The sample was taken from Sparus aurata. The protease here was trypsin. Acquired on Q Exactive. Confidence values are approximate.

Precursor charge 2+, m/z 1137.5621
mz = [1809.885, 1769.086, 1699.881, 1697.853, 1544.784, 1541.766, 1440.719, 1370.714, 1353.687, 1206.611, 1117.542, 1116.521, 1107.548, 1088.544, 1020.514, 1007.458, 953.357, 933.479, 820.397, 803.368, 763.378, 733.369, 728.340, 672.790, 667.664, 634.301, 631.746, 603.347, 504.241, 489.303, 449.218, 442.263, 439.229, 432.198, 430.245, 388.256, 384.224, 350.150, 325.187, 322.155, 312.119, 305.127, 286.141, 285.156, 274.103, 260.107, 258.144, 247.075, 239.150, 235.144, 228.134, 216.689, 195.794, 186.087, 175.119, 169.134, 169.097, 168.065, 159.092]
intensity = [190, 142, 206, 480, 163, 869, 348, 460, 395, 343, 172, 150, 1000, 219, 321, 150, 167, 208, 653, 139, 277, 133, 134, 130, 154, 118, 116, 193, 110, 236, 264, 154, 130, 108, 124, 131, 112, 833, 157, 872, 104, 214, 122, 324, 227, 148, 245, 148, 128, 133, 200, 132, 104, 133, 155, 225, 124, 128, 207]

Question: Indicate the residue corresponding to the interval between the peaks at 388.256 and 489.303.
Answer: The peaks are 101.047 apart, matching threonine (T) with residue mass 101.048.

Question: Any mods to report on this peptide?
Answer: Yes. Modification list: carbamidomethylation on C15.

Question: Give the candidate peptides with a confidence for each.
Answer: WYVQGVTSFVSSLGC[Carbamidomethyl]NTLQK
Assignment confidence: almost certain, 99%

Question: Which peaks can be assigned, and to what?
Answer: 388.256: y3 | 489.303: y4 | 603.347: y5 | 763.378: y6 | 820.397: y7 | 933.479: y8 | 1020.514: y9 | 1107.548: y10 | 1206.611: y11 | 1353.687: y12 | 1440.719: y13 | 1541.766: y14 | 1697.853: y16 | 350.150: b2 | 449.218: b3 | 634.301: b5 | 733.369: b6 | 258.144: y2-NH3 | 803.368: y7-NH3 | 322.155: a2 | 186.087: QG internal | 228.134: VQ internal | 285.156: VQG internal | 384.224: VQGV internal | 159.092: imm W

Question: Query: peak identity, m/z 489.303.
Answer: The signal at m/z 489.303 corresponds to y4, namely the last 4 residues (TLQK), charge 1+.

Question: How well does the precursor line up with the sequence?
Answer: The m/z should be 1137.5648 in theory, so the error is -2.4 ppm.

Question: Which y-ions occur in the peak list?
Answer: y3, y4, y5, y6, y7, y8, y9, y10, y11, y12, y13, y14 and y16.

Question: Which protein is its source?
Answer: Proproteinase E-like (LOC115591486, A0A671WL09), residues 227 to 246.